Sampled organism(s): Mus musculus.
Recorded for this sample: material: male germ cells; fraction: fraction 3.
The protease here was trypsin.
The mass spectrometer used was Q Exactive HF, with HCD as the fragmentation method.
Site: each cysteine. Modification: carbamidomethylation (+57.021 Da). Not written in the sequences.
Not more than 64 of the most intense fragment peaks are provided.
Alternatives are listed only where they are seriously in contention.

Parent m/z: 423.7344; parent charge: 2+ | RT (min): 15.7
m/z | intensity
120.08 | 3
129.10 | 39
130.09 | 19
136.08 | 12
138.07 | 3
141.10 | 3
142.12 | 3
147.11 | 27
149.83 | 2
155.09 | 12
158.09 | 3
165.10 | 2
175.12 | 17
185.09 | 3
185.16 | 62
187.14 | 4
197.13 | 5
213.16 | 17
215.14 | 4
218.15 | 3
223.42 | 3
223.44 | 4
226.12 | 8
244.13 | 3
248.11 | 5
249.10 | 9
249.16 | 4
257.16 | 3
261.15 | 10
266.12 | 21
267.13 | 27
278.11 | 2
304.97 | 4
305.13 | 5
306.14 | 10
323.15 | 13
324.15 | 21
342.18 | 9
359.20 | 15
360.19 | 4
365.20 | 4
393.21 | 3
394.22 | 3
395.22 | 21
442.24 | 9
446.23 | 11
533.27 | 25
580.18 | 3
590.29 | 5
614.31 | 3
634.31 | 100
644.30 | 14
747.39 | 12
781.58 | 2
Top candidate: VLTSSPSR
Match confidence: 99%
Also possible: none in contention
PTMs: none; Elemental formula: C35H63N11O13; Monoisotopic mass: 845.4607 Da; Precursor mass error: -7.6 ppm; Matched intensity: 46%; Protein's organism: Mus musculus
Annotation: y1 175.12, y3 359.20, y4 446.23, y5 533.27, y6 634.31, y7 747.39, b2 213.16, y1-NH3 158.09, y3-NH3 342.18, y7-H2O++ 365.20, a2 185.16, int(SP) 185.09, int(LT-CO) 187.14, int(LT-H2O) 197.13, int(LT) 215.14